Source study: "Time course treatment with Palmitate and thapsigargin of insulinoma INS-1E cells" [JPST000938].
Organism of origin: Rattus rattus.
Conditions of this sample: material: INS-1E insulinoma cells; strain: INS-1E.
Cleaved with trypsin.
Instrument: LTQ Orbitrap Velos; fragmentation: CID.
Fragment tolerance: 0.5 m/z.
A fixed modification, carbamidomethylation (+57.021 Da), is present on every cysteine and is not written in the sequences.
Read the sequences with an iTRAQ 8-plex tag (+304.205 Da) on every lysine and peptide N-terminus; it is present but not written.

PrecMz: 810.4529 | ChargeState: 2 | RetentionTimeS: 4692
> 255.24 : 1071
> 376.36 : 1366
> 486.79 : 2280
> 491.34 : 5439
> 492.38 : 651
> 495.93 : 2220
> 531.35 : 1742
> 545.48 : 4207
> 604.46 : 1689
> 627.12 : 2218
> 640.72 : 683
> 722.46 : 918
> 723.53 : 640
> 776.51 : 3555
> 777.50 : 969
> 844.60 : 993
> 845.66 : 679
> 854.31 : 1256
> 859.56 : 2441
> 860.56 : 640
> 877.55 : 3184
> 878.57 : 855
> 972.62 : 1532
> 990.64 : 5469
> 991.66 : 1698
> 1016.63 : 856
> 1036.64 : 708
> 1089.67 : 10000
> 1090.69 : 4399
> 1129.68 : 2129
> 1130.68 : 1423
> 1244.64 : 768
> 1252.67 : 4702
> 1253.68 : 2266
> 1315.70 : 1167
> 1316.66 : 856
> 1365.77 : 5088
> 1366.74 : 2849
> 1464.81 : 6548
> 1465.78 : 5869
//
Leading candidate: ADIGDTIVYLVH, probability 99%
Modifications: only the fixed ones | Molecular formula: C67[13C]7H118N17[15N]O22 | Monoisotopic mass: 1618.8873 Da | Matched intensity: 83% | Backbone bonds with an ion: 10 of 11 | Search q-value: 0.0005 | Protein match: Leucine--tRNA ligase, cytoplasmic (Lars1, Q5PPJ6) | Residues: 1167-1178 | Neutral mass: 1618.891 Da
What each peak is:
ion	m/z
y2	255.24
b1	376.36
b2	491.34
b2 isotope	492.38
y4	531.35
b3	604.46
b5	776.51
b5 isotope	777.50
y7	844.60
y7 isotope	845.66
b6-H2O	859.56
b6-H2O isotope	860.56
b6	877.55
b6 isotope	878.57
b7-H2O	972.62
b7	990.64
b7 isotope	991.66
y9	1016.63
b8	1089.67
b8 isotope	1090.69
y10	1129.68
y10 isotope	1130.68
y11	1244.64
b9	1252.67
b9 isotope	1253.68
b10	1365.77
b10 isotope	1366.74
b11	1464.81
b11 isotope	1465.78